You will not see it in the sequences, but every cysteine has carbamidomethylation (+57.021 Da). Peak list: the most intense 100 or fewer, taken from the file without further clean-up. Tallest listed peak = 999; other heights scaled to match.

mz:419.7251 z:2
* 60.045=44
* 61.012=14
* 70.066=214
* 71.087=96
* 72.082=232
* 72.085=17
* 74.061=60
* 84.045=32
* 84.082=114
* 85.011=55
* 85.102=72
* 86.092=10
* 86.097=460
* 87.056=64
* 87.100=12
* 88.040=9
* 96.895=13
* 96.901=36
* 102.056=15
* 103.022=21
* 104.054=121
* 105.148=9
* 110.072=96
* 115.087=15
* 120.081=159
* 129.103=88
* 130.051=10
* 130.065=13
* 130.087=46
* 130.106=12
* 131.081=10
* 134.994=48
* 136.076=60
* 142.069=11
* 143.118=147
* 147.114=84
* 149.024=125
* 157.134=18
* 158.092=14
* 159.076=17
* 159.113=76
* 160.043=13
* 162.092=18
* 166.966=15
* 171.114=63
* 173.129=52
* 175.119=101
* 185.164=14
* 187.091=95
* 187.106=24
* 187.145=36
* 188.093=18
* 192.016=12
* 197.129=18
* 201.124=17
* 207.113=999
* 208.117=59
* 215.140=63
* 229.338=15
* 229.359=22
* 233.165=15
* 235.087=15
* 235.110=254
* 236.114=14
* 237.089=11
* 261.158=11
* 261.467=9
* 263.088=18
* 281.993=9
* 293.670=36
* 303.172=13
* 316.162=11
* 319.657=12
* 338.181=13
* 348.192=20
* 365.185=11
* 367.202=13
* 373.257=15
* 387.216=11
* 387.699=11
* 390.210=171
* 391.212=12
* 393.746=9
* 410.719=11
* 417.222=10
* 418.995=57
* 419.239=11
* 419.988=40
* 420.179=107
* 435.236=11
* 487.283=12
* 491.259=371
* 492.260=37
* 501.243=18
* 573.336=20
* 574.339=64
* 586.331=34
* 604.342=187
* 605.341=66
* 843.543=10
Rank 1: SFLTGSAR
Estimated confidence: 90%
Modifications: none; Molecular formula: C36H59N11O12; Monoisotopic mass: 837.4345 Da; Explained intensity: 53%; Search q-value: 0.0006; From protein: UDP-glucuronosyltransferase 1A9 (Ugt1a9, Q62452); Position in protein: 105-112; Organism: Mus musculus; Measured neutral mass: 837.436 Da
Annotation:
175.119 → y1
390.210 → y4
491.259 → y5
604.342 → y6
235.110 → b2
348.192 → b3
158.092 → y1-NH3
316.162 → y3-NH3
586.331 → y6-H2O
293.670 → y6-H2O^2
367.202 → y7-H2O^2
60.045 → a1
207.113 → a2
410.719 → p-H2O^2
131.081 → int(TG-CO)
159.076 → int(TG)
187.145 → int(LT-CO)
197.129 → int(LT-H2O)
215.140 → int(LT)
233.165 → int(FL-CO)
261.158 → int(FL)
74.061 → imm(T)
86.097 → imm(L/I)
120.081 → imm(F)
87.100 → imm(L/I)+i
208.117 → a2+i
236.114 → b2+i
391.212 → y4+i
492.260 → y5+i
605.341 → y6+i

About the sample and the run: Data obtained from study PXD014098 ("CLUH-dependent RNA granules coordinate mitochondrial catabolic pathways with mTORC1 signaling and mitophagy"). Species: Mus musculus. Sample details: material: primary hepatocytes; genotype: liver-specific Cluh knockout. Peptides were generated by digestion with trypsin. Data were collected with HCD fragmentation on Q Exactive.